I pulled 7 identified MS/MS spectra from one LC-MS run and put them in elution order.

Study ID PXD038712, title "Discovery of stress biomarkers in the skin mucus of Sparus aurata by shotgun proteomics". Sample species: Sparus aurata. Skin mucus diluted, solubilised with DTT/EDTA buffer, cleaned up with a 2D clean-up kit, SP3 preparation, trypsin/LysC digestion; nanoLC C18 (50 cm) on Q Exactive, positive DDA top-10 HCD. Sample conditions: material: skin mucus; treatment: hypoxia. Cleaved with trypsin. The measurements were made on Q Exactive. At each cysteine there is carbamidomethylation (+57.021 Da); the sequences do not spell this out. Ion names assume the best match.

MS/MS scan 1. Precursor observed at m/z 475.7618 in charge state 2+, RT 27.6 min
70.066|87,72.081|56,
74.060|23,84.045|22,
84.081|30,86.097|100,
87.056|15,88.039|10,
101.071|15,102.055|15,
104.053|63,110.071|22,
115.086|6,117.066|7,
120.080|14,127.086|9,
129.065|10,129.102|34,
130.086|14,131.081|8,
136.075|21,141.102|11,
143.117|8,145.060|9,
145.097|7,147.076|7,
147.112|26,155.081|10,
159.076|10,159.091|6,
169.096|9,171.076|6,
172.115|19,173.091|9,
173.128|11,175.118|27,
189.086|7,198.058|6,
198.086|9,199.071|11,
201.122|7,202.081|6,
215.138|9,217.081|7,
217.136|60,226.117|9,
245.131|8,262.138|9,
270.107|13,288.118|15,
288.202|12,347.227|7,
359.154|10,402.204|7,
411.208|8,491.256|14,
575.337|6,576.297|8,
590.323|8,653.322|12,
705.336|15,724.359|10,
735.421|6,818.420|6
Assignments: 147.112 -> y1, 347.227 -> y3, 735.421 -> y7, 145.060 -> b2, 129.102 -> y1-H2O, 130.086 -> y1-NH3, 198.086 -> b3-H2O, 117.066 -> a2, 74.060 -> imm. T, 84.081 -> imm. K-NH3, 86.097 -> imm. L/I
Possible peptides: {"GSASSTISLK": "90%"}
Calculated mass: 949.5080 Da
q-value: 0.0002
Residues the ladder does not order: G1-S2, S4-I7, S8-L9

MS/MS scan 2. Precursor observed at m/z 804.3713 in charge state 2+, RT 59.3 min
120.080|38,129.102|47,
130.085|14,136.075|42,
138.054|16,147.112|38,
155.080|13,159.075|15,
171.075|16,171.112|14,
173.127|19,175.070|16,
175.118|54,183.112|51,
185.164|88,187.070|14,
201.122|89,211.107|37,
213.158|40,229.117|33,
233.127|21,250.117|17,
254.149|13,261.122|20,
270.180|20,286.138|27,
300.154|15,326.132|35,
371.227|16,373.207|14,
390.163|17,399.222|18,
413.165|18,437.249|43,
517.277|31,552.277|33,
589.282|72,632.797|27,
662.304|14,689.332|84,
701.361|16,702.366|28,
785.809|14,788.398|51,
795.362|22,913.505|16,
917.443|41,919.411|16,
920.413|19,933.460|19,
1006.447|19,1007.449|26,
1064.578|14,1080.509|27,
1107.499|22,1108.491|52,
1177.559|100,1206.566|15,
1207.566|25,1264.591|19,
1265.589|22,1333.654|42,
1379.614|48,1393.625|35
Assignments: 175.118 -> y1, 437.249 -> y3, 552.277 -> y4, 689.332 -> y5, 788.398 -> y6, 917.443 -> y7, 1080.509 -> y8, 1177.559 -> y9, 589.282 -> y9(2+), 1264.591 -> y10, 632.797 -> y10(2+), 1379.614 -> y11, 229.117 -> b2, 211.107 -> b2-H2O, 326.132 -> b3-H2O, 413.165 -> b4-H2O, 201.122 -> a2, 795.362 -> parent-H2O(2+), 233.127 -> int PY-CO, 261.122 -> int PY, 390.163 -> int PYE, 136.075 -> imm. Y, 1265.589 -> y10 M+1
Possible peptides: {"EVDSPYEVHDYVR": "99%"}
Calculated mass: 1606.7264 Da
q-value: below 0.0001
Protein match: GRB10 interacting GYF protein 2 (GIGYF2, A0A671Z0I3)
Protein positions: 1228-1240
Residues the ladder does not order: E1-V2, Y11-V12

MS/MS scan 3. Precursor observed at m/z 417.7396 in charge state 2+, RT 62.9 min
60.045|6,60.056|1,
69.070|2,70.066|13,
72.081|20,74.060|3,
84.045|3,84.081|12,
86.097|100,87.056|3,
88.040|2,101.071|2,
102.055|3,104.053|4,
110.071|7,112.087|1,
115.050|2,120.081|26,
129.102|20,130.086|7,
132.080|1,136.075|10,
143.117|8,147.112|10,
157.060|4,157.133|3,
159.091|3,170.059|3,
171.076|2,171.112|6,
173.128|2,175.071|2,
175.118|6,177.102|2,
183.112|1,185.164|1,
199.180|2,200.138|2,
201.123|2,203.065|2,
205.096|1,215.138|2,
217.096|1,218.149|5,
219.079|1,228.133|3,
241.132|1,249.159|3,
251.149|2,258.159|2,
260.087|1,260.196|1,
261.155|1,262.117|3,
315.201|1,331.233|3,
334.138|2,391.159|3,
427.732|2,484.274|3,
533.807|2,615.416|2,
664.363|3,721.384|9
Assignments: 147.112 -> y1, 218.149 -> y2, 331.233 -> y3, 664.363 -> y6, 721.384 -> y7, 171.112 -> b2, 228.133 -> b3, 129.102 -> y1-H2O, 130.086 -> y1-NH3, 201.123 -> y2-NH3, 143.117 -> a2, 200.138 -> a3, 87.056 -> int GG-CO, 115.050 -> int GG, 177.102 -> int GF-CO, 205.096 -> int GF, 262.117 -> int GGF, 334.138 -> int GFE, 391.159 -> int GGFE, 84.045 -> imm. E-H2O, 84.081 -> imm. K-NH3, 86.097 -> imm. L/I, 102.055 -> imm. E, 120.081 -> imm. F
Possible peptides: {"LGGFELAK": "99%"}
Calculated mass: 833.4647 Da
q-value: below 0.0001
Protein match: Mixed lineage kinase domain like pseudokinase (MLKL, A0A671U2W2)
Protein positions: 343-350
Residues the ladder does not order: F4-E5

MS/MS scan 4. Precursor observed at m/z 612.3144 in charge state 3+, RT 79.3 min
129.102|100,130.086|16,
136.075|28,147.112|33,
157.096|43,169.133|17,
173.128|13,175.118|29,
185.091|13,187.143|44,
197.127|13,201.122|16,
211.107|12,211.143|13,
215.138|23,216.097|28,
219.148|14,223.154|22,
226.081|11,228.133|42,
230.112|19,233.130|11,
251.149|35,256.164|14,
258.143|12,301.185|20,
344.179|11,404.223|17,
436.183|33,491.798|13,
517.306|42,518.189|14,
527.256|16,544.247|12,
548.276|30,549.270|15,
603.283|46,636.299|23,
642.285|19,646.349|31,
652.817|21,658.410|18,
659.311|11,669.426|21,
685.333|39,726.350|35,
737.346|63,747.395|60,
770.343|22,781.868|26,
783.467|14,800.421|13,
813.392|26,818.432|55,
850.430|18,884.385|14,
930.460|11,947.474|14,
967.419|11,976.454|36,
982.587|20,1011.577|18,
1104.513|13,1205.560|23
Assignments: 175.118 -> y1, 548.276 -> y5, 685.333 -> y6, 813.392 -> y7, 976.454 -> y8, 1104.513 -> y9, 1205.560 -> y10, 603.283 -> y10(2+), 652.817 -> y11(2+), 726.350 -> y12(2+), 157.096 -> b2, 256.164 -> b3, 544.247 -> y9-NH3(2+), 781.868 -> y13-NH3(2+), 129.102 -> a2, 136.075 -> imm. Y
Possible peptides: {"GVVQFVTQYQHSSAQR": "99%"}
Calculated mass: 1833.9122 Da
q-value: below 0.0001
Protein match: Protein transport protein SEC23 (SEC23B, A0A671TXD4)
Protein positions: 482-497
Residues the ladder does not order: G1-V2, S12-Q15
Another precursor seems to contribute: HLFEDQNTLTSICEK, 3+, precursor 612.29. Ions: 147.112 -> y1, 251.149 -> b2, 436.183 -> y3, 527.256 -> b4, 549.270 -> y4, 636.299 -> y5, 642.285 -> b5, 737.346 -> y6, 770.343 -> b6, 850.430 -> y7, 884.385 -> b7

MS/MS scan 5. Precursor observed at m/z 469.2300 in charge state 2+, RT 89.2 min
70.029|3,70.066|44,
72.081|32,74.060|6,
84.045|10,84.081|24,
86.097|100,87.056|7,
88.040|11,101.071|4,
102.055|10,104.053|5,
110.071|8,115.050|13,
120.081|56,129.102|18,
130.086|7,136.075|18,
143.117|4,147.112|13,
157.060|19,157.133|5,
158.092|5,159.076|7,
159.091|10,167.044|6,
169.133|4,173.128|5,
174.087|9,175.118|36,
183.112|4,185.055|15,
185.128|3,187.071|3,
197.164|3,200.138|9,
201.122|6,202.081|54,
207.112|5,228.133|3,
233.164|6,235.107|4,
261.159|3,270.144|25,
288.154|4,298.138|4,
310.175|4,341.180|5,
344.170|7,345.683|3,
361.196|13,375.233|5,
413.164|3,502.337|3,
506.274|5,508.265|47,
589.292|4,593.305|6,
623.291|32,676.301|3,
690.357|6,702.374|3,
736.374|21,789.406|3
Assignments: 175.118 -> y1, 361.196 -> y2, 508.265 -> y3, 623.291 -> y4, 736.374 -> y5, 202.081 -> b2, 158.092 -> y1-NH3, 344.170 -> y2-NH3, 185.055 -> b2-NH3, 298.138 -> b3-NH3, 413.164 -> b4-NH3, 174.087 -> a2, 200.138 -> int NL-CO, 228.133 -> int NL, 86.097 -> imm. L/I, 87.056 -> imm. N, 88.040 -> imm. D, 120.081 -> imm. F, 159.091 -> imm. W
Possible peptides: {"SNLDFWR": "99%"}
Calculated mass: 936.4454 Da
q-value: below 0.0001
Protein match: GDP-L-fucose synthase (GFUS, A0A671VU79)
Protein positions: 99-105
Residues the ladder does not order: S1-N2

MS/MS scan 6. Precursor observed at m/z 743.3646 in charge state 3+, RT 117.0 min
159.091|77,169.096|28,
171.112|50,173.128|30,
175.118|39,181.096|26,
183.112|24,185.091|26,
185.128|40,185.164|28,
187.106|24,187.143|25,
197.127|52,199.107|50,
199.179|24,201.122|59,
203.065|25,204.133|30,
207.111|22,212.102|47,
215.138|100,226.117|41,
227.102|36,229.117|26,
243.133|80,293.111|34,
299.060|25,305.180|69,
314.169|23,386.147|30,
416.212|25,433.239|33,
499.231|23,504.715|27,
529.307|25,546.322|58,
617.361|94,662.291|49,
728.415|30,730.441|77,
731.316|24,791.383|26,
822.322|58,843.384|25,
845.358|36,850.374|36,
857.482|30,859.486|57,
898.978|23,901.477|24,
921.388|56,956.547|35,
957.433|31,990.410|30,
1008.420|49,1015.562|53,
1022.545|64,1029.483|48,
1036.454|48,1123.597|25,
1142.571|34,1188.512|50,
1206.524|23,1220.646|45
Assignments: 204.133 -> y2, 305.180 -> y3, 433.239 -> y4, 546.322 -> y5, 617.361 -> y6, 730.441 -> y7, 859.486 -> y8, 1022.545 -> y9, 1123.597 -> y10, 1220.646 -> y11, 662.291 -> b5, 822.322 -> b6, 921.388 -> b7, 1008.420 -> b8, 1206.524 -> b10, 187.106 -> y2-NH3, 416.212 -> y4-NH3, 990.410 -> b8-H2O, 1188.512 -> b10-H2O, 314.169 -> int ELA, 386.147 -> int PQC, 499.231 -> int PQCL
Possible peptides: {"YPQCLCVSPTYELALQTGK": "95%"}
Calculated mass: 2227.0653 Da
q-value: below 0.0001
Protein match: RNA helicase (DDX19B, A0A671WUS6)
Protein positions: 175-193
Residues the ladder does not order: Y1-L5, G18-K19

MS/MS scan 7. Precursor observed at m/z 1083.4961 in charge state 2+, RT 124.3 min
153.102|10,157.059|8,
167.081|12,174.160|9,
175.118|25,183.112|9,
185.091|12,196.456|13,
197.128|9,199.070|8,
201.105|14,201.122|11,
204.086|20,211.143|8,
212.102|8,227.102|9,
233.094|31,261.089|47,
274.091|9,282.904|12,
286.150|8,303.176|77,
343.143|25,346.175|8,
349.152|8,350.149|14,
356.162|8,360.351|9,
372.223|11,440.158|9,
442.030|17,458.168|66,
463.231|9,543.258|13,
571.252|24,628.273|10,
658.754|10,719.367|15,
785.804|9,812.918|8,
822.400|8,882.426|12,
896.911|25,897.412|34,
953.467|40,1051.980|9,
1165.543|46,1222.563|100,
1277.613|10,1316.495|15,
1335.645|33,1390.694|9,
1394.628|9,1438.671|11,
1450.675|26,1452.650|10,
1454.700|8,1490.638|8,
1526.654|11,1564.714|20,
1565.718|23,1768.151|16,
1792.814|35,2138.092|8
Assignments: 175.118 -> y1, 303.176 -> y2, 719.367 -> y6, 882.426 -> y7, 953.467 -> y8, 1165.543 -> y10, 1222.563 -> y11, 1335.645 -> y12, 1450.675 -> y13, 1564.714 -> y14, 1792.814 -> y16, 896.911 -> y16(2+), 261.089 -> b2, 286.150 -> y2-NH3, 356.162 -> b3-H2O, 233.094 -> a2, 346.175 -> a3, 211.143 -> int IP, 343.143 -> int PMN, 458.168 -> int PMND, 571.252 -> int PMNDL, 628.273 -> int PMNDLG, 897.412 -> y16(2+) M+1, 1565.718 -> y14 M+1
Possible peptides: {"EMIPMNDLGPDAYSTLDQR": "99%"}
Calculated mass: 2164.9769 Da
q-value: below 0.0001
Protein match: Catenin delta 1 (CTNND1, A0A671YXH2)
Protein positions: 861-879
Residues the ladder does not order: E1-M2, P4-M5, P10-D11, S14-D17